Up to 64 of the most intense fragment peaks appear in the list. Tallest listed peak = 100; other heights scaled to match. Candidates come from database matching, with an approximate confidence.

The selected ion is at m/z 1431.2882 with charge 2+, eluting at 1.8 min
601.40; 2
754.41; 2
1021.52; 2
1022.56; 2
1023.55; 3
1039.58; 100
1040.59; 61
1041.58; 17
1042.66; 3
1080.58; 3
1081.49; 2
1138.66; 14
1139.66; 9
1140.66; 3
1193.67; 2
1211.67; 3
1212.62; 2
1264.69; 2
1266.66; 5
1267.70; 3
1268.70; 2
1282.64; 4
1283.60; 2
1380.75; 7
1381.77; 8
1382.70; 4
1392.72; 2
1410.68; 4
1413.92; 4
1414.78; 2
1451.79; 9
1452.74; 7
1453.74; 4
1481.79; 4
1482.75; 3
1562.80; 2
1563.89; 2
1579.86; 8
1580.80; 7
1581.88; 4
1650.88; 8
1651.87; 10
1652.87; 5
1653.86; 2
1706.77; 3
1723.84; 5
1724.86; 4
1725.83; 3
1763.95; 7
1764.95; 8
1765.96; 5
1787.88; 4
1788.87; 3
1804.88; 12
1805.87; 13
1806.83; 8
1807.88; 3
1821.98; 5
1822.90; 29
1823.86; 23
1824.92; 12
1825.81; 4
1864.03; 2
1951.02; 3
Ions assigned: 601.40 is y5, 1039.58 is y9, 1138.66 is y10 +V, 1266.66 is y11 +Q, 1380.75 is y12 +N, 1451.79 is y13 +A, 1579.86 is y14 +Q, 1650.88 is y15 +A, 1763.95 is y16 +L, 754.41 is b7, 1211.67 is b12, 1282.64 is b13 +A, 1410.68 is b14 +Q, 1481.79 is b15 +A, 1723.84 is b17 +NQ, 1822.90 is b18 +V, 1021.52 is y9-H2O, 1022.56 is y9-NH3, 1562.80 is y14-NH3, 1080.58 is b11-H2O, 1193.67 is b12-H2O, 1264.69 is b13-H2O, 1392.72 is b14-H2O, 1706.77 is b17-NH3, 1804.88 is b18-H2O, 1040.59 is y9 iso1, 1139.66 is y10 iso1, 1212.62 is b12 iso1, 1267.70 is y11 iso1, 1283.60 is b13 iso1, 1452.74 is y13 iso1, 1482.75 is b15 iso1, 1580.80 is y14 iso1, 1651.87 is y15 iso1, 1724.86 is b17 iso1, 1764.95 is y16 iso1, 1823.86 is b18 iso1
First choice: AQILQ(deam)QAGTSVLAQANQVPQNVLSLLR - 30%; else AQILQQ(deam)AGTSVLAQANQVPQNVLSLLR - 30%; else AQ(deam)ILQQAGTSVLAQANQVPQNVLSLLR - 25%; else none of these - 15%
The fragments leave the site open.

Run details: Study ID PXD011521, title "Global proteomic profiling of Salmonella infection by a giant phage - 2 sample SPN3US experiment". Enzyme used for proteolysis: trypsin. Instrument of acquisition: LTQ Orbitrap Velos. The fragment scans are low resolution (about ±0.5 m/z).